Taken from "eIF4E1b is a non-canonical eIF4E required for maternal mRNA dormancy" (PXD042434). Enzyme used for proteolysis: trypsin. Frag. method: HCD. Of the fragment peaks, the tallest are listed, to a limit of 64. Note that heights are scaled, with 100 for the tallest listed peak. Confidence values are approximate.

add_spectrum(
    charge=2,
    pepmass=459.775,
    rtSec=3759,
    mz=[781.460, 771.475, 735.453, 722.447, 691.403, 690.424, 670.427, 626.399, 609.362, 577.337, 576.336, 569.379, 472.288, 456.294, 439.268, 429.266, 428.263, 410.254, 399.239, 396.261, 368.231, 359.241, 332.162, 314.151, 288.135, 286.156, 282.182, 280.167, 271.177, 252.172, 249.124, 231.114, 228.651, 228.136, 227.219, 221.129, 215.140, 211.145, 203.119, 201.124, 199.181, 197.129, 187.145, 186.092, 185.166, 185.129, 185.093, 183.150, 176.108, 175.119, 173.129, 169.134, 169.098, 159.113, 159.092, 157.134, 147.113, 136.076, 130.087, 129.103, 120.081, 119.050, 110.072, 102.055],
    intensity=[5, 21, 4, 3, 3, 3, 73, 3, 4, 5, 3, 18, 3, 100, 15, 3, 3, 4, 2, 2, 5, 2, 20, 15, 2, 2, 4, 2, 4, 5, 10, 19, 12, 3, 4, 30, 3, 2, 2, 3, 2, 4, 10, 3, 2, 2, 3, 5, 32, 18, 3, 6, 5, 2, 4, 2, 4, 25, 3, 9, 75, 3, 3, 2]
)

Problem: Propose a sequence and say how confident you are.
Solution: FTTIPALR
Match confidence: 0.99

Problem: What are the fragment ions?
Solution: 120.081 imm F, 157.134 internal AL-28, 169.098 internal PA, 175.119 y(1), 183.150 internal IP-28, 185.129 internal AL, 187.145 internal TI-28, 197.129 internal TI-18, 211.145 internal IP, 215.140 internal TI, 221.129 a(2), 228.651 y(4)^2+, 231.114 b(2)-18, 249.124 b(2), 271.177 y(2)-17, 282.182 internal IPA, 332.162 b(3)-18, 359.241 y(3), 439.268 y(4)-17, 456.294 y(4), 569.379 y(5), 670.427 y(6), 771.475 y(7)

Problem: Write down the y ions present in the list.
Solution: y1, y3, y4, y5, y6 and y7.

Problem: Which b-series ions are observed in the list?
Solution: b2.

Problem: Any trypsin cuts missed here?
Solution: Count: 0.